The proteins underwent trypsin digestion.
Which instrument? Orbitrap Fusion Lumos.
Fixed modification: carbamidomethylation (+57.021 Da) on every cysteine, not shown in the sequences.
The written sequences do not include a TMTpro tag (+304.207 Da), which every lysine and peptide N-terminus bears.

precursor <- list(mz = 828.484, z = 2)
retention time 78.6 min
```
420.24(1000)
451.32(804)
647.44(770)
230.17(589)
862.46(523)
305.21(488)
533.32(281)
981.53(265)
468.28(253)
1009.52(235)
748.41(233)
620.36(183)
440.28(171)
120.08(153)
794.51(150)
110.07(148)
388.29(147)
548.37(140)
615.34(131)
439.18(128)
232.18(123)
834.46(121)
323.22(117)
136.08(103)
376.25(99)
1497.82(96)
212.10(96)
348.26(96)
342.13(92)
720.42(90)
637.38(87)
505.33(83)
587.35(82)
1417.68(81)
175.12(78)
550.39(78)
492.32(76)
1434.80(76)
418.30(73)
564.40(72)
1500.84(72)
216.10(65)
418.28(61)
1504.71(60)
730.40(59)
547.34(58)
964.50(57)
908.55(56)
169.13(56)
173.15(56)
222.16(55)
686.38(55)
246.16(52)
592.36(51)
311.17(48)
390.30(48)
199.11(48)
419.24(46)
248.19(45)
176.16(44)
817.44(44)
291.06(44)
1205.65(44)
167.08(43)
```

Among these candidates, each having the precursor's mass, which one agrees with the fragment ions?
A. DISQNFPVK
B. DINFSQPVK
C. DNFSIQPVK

A, peptide DISQNFPVK. Matched b and y ion counts: 12 for A, 7 for B and 6 for C.

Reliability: very high
Assigned peaks: {"F immonium": 120.08, "int. SQ": 216.10, "intact tag": 305.21, "b1": 420.24, "y1": 451.32, "a2": 505.33, "b2": 533.32, "y2": 550.39, "a3": 592.36, "b3": 620.36, "y3": 647.44, "a4": 720.42, "b4-H2O": 730.40, "b4": 748.41, "y4": 794.51, "a5": 834.46, "b5": 862.46, "y5": 908.55, "a6": 981.53, "b6": 1009.52, "b8": 1205.65}